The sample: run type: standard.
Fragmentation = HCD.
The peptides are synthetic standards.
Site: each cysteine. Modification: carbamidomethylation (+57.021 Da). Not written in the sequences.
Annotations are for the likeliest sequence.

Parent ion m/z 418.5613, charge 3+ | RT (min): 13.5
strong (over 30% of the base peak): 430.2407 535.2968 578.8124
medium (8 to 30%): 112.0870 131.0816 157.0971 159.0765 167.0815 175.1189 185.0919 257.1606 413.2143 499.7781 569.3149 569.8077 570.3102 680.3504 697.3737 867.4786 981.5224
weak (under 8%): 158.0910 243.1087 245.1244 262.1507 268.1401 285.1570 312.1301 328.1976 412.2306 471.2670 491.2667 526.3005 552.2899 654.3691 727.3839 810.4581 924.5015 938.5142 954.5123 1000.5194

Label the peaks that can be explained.
175.12,y1
262.15,y2
430.24,y4
471.27,y9²⁺
499.78,y10²⁺
535.30,y11²⁺
578.81,y12²⁺
185.09,b2
158.09,y1-NH3
245.12,y2-NH3
412.23,y4-H2O
413.21,y4-NH3
569.31,y5-NH3
697.37,y6-NH3
810.46,y7-NH3
867.48,y8-NH3
924.50,y9-NH3
981.52,y10-NH3
491.27,y10-NH3²⁺
569.81,y12-H2O²⁺
167.08,b2-H2O
157.10,a2
131.08,int. SA-CO
159.08,int. SA
243.11,int. AGGG
285.16,int. GGGL
112.09,R-NH3 immonium
570.31,y12-H2O²⁺ isotope

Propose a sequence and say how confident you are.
{"PSAGGGLQRPASR": "99%"}

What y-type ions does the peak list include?
y1, y2, y4, y9, y10, y11 and y12.

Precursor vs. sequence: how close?
The error is -1.2 ppm relative to the theoretical m/z of 418.5618.